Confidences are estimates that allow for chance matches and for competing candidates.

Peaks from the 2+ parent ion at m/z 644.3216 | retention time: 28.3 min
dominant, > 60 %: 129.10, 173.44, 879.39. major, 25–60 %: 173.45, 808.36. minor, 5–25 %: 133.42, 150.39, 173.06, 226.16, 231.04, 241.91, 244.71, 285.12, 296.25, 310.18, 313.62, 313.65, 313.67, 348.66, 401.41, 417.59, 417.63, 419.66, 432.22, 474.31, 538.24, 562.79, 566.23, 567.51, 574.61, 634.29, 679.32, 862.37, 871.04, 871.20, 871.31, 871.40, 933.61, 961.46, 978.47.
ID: AENNHLEAVKY
Confidence: 99%
Other possibilities: -
Theoretical neutral mass: 1286.6255 Da; Precursor error: +2.4 ppm; Neutral mass: 1286.629 Da
Peak identities:
310.18,y2+
538.24,a5+
566.23,b5+
679.32,b6+
808.36,b7+
862.37,b8-NH3+
879.39,b8+
978.47,b9+

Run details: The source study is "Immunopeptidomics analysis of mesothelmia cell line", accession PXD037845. Sample: Homo sapiens. No protease was added before measurement. The instrument in this experiment was Orbitrap Fusion.